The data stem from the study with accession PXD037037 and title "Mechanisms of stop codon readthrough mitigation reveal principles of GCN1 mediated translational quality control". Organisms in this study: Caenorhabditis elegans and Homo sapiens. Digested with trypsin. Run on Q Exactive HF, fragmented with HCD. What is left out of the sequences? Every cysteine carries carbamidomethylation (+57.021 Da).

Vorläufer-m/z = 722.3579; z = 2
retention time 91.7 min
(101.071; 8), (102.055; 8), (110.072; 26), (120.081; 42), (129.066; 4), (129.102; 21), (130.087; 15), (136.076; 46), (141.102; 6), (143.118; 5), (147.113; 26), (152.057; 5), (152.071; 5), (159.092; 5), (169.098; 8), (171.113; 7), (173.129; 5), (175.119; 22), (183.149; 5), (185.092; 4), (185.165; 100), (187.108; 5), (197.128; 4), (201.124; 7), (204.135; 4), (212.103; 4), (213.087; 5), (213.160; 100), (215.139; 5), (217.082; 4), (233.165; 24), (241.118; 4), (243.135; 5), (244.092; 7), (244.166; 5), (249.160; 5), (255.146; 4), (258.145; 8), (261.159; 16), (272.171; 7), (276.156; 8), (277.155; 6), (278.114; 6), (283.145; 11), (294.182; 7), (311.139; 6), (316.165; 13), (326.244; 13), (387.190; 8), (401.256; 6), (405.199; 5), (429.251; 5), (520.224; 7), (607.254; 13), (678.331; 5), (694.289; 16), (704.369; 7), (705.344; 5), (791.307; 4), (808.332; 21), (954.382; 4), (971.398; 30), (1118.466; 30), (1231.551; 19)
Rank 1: IVIFYNSSDEEK (99%)
Modifications: none | Chemical formula: C65H98N14O23 | Monoisotopic mass: 1442.6929 Da | Precursor error: +5.8 ppm | Explained intensity: 71% | From protein: Thioredoxin reductase 1 (trxr-1, Q17745) | Residues: 80-91 | Organism: Caenorhabditis elegans | Observed mass: 1442.701 Da | Residues whose order the peaks leave open: I1-V2
Matched peaks: {"b2": 213.16, "a2": 185.17, "Imm-Y": 136.08, "Imm-F": 120.08, "y8": 971.40, "y9": 1118.47, "y1": 147.11, "int. IF-CO": 233.17, "y1-H2O": 129.10, "y7": 808.33, "y10": 1231.55, "int. IF": 261.16, "y6": 694.29, "y1-NH3": 130.09, "y5": 607.25, "b3": 326.24, "int. FY-CO": 283.15, "y2-H2O": 258.15, "y3-H2O": 387.19, "y2": 276.16, "Imm-E": 102.06, "y4": 520.22, "int. YN": 278.11, "int. FY": 311.14, "y3": 405.20, "y7-NH3": 791.31}